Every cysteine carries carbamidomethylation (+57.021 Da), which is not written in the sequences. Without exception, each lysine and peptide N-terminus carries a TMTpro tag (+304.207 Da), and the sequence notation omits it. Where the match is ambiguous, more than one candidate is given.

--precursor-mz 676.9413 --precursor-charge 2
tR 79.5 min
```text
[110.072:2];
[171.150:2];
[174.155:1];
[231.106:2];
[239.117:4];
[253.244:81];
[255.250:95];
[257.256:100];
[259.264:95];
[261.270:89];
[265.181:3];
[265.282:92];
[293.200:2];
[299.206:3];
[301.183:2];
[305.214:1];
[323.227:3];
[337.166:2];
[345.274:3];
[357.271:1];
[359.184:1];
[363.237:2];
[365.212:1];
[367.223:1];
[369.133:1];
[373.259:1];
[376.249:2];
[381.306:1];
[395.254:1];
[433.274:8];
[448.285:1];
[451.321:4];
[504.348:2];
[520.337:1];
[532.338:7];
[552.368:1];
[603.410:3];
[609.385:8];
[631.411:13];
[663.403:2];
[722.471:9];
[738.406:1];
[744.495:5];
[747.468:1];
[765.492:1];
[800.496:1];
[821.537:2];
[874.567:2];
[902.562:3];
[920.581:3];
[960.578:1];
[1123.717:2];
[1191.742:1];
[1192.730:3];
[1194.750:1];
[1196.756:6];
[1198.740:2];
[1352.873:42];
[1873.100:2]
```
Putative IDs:
- QVVIGTK (confidence 90%)
Formula: C49[13C]14H111N11[15N]4O16; Monoisotopic mass: 1351.8684 Da; Error: -0.3 ppm; Intensity explained: 15%; Bonds covered: 6 of 6; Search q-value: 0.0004; Stretches of unproven order: none
Fragment matches:
m/z 305.21: tag ion
m/z 433.27: b1
m/z 451.32: y1
m/z 504.35: a2
m/z 532.34: b2
m/z 552.37: y2
m/z 603.41: a3
m/z 609.39: y3
m/z 631.41: b3
m/z 722.47: y4
m/z 744.50: b4
m/z 821.54: y5
m/z 874.57: a6
m/z 902.56: b6
m/z 1352.87: precursor

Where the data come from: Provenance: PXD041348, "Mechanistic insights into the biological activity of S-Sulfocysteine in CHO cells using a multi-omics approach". The sample comes from Cricetulus griseus. Conditions of this sample: run type: fraction series; strain: CHO-K1 GS; material: cells; extract: tryptic peptides, high pH reversed-phase fraction; fraction: fraction 4. Digested with trypsin. Acquisition instrument: timsTOF Pro.